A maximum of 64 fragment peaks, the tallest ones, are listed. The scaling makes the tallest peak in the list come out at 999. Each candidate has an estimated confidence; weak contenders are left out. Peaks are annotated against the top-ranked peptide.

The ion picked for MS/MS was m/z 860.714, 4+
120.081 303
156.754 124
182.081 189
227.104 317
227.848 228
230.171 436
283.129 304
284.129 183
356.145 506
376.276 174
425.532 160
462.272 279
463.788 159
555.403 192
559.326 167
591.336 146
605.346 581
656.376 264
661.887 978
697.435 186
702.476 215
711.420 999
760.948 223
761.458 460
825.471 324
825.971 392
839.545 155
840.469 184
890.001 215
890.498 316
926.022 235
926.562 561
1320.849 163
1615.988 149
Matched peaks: 182.081 (y1 +Y), 283.129 (y2 +T), 555.403 (b3 +(+229.16)-LLV), 702.476 (b4 +F), 839.545 (b5 +H), 926.562 (b6 +S), 463.788 (b6 2+), 605.346 (b9 2+ +PGE), 661.887 (b10 2+ +L), 711.420 (b11 2+ +V), 760.948 (b12 2+ +V), 825.471 (b13 2+ +E), 890.001 (b14 2+ +E), 227.104 (internal PE), 356.145 (internal PEE), 462.272 (internal PPPAV), 559.326 (internal PPPPAV), 120.081 (imm F), 230.171 (intact tag), 825.971 (b13 2+ isotope), 890.498 (b14 2+ isotope)
Candidate sequences:
1. (+229.16)-LLVFHSPGELVVEEAPPPPPAVPSPEELTY, high
Mods: a TMT 6/10/11-plex tag on the N-terminus
Elemental formula: C159[13C]4H248N33[15N]O47
Calculated mass: 3438.8166 Da
Cleavages seen: 12 of 29
Species: Homo sapiens
Precursor neutral mass: 3438.827 Da
Specificity: one end was not made by the enzyme
Stretches of unproven order: L1-V3, P7-E9, A15-L28

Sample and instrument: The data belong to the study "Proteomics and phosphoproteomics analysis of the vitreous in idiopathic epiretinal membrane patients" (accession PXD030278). The sample under study is from Homo sapiens. Recorded for this sample: material: vitreous humor. The peptides come from proteins digested with trypsin. Fragmentation: HCD; instrument: Orbitrap Exploris 480.